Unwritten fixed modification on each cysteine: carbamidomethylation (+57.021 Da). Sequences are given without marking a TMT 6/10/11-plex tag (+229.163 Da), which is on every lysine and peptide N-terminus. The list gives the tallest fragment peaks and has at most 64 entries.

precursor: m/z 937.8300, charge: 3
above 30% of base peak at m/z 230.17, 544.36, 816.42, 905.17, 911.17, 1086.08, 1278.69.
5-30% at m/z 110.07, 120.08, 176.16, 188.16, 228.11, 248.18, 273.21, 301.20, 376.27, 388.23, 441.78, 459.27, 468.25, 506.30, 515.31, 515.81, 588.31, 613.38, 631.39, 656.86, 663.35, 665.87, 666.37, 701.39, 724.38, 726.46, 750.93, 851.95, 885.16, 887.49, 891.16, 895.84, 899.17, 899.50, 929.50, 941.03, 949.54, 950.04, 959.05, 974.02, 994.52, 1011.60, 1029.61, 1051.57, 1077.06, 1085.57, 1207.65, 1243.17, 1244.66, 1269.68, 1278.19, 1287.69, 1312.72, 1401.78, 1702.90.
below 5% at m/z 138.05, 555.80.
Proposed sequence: ASAELDIKDVSDERLS(+79.97)PAK (very likely, 90%)
Elemental formula: C110[13C]12H207N27[15N]3O42P | Calculated monoisotopic mass: 2810.5035 Da | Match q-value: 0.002 | Taxon: Mus musculus | Precursor neutral mass: 2810.468 Da | Residues the ladder does not order: K8-D9, S11-D12, E13-R14, L15-S16, P17-A18
Peak identities:
ion	m/z
cleaved tag	230.17
a1	273.21
b1	301.20
y1	376.27
b2	388.23
y6-H3PO4^2	441.78
b3	459.27
y7-H3PO4^2	506.30
y3	544.36
b4	588.31
y4-H3PO4	613.38
y10-H3PO4^2	656.86
b5	701.39
y5-H3PO4	726.46
b10^2	750.93
b6	816.42
b12^2	851.95
precursor-H3PO4^3	905.17
b7	929.50
y13-H3PO4^2	949.54
y13-H3PO4^2 13C	950.04
b14^2	994.52
y7-H3PO4	1011.60
b16-H3PO4^2	1085.57
b16-H3PO4^2 13C	1086.08
y10-H3PO4	1312.72
b9	1401.78
b12	1702.90

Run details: The sample was sourced from Mus musculus. Recorded for this sample: run type: fraction series; material: striatum; mixed conditions: vehicle + L-dopa and sitagliptin + L-dopa; fraction: fraction 07. Protein cleavage by trypsin. Setup: Orbitrap Exploris 240, HCD.